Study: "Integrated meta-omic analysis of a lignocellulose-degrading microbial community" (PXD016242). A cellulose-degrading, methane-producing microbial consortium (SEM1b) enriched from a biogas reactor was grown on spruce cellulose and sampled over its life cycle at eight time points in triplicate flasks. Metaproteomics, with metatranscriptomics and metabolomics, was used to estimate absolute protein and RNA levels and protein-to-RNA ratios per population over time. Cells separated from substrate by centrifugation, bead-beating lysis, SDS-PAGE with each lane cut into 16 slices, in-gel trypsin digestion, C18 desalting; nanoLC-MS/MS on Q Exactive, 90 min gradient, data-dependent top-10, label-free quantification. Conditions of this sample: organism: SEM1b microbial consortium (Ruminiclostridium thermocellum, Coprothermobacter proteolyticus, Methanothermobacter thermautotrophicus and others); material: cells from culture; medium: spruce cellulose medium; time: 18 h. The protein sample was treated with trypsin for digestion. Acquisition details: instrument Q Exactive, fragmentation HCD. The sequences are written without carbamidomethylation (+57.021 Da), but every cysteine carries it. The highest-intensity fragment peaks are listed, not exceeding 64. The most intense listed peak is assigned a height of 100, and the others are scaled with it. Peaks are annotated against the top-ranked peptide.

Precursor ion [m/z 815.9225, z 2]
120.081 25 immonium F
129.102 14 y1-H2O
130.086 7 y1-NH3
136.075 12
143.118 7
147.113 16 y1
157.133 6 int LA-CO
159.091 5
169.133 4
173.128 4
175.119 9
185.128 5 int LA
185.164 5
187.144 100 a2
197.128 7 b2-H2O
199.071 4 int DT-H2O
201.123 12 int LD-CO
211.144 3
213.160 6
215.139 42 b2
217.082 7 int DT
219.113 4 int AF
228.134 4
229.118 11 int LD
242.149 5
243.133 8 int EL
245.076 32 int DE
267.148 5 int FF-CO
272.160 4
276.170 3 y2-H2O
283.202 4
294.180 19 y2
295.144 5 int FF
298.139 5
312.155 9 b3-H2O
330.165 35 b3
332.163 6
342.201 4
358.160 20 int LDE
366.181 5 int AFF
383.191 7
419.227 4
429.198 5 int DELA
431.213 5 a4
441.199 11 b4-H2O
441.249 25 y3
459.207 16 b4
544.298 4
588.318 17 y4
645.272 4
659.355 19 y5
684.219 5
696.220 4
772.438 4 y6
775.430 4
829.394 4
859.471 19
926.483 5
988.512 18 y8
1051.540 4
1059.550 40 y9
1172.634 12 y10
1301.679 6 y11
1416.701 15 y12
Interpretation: TLDELADTIAFFFK (99%)
Theoretical neutral mass: 1629.8290 Da
Error: +0.9 ppm
Bonds covered: 11 of 13
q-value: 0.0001
Measured neutral mass: 1629.830 Da
Order taken from the database: T1-L2, D7-T8